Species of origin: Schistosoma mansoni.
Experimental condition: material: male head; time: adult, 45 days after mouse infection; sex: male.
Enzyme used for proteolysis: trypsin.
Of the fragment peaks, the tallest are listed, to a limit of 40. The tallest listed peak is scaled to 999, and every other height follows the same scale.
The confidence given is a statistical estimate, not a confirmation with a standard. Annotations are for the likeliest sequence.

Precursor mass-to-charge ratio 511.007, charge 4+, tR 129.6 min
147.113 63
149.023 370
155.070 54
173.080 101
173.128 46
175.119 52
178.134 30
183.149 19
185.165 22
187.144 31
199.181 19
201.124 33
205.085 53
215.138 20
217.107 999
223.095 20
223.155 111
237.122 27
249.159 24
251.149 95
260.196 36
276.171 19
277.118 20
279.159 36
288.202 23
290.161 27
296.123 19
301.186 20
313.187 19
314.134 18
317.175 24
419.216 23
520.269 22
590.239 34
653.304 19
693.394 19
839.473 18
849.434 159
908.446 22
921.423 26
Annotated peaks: 147.113 -> y1 +K; 260.196 -> y2 +I; 849.434 -> y7; 251.149 -> b2 +HI; 653.304 -> b5 +WTD; 419.216 -> b3-H2O; 520.269 -> b4-H2O; 223.155 -> a2
Best match: HIWTDTYFKPSEFEIK
ID confidence: strong
Modifications: none; Elemental formula: C98H137N21O27; Protein match: Dolichyl-diphosphooligosaccharide--protein glycosyltransferase subunit 2 (G4LWX4); Location: 313-328